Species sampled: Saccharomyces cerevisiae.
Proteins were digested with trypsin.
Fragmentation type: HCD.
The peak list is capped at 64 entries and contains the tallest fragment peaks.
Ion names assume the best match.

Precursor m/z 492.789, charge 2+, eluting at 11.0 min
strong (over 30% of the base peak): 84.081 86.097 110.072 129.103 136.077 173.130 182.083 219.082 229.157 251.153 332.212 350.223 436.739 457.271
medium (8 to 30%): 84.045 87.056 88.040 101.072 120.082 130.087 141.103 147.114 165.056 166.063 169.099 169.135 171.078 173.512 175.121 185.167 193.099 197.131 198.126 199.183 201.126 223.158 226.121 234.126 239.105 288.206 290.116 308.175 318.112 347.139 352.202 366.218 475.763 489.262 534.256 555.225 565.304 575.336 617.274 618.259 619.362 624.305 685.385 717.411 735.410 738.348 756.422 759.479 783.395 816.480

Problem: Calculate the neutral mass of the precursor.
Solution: 983.563 Da, i.e. (m/z − 1.00728) × 2.

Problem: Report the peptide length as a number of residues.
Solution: It contains 9 residues.

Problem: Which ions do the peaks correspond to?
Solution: 229.157 is y2+ +PL, 366.218 is y3+ +H, 717.411 is y6+ +THI, 816.480 is y7+ +V, 457.271 is y8++ +P, 169.099 is b2+ +AP, 619.362 is b6+, 756.422 is b7+ +H, 141.103 is a2+, 352.202 is internal-THI, 489.262 is internal-THIH, 685.385 is internal-PVTHIH, 86.097 is imm L/I, 110.072 is imm H

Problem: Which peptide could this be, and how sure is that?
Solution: APVTHIHPL, 98%

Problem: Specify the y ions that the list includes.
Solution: y2, y3, y6, y7 and y8.

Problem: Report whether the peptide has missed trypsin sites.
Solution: No missed cleavages.

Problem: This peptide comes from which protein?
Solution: Alpha-ketoglutarate-dependent sulfonate dioxygenase (JLP1, Q12358), residues 291 to 299.